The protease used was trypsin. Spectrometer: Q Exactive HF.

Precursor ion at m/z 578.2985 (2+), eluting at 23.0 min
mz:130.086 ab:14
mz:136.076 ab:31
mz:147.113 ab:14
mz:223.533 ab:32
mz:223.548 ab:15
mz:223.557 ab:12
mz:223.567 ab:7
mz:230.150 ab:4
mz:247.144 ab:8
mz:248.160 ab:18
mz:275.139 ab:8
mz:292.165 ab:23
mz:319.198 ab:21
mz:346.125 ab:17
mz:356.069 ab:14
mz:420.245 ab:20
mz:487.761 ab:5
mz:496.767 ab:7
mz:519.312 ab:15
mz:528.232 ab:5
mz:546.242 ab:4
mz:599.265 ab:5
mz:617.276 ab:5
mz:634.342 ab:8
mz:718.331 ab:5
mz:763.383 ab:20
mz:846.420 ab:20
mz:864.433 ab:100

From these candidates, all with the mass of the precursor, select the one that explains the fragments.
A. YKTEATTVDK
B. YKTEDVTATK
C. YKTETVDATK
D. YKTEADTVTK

B
Matching the b and y ions to the spectrum gives 6 for A, 10 for B, 8 for C and 7 for D.

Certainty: very strong
Annotation: 130.086 [y1-17], 136.076 [imm Y], 147.113 [y1], 230.150 [y2-18], 248.160 [y2], 275.139 [b2-17], 292.165 [b2], 319.198 [y3], 346.125 [internal-TED], 420.245 [y4], 487.761 [y9-18^2], 496.767 [y9^2], 519.312 [y5], 634.342 [y6], 763.383 [y7], 846.420 [y8-18], 864.433 [y8]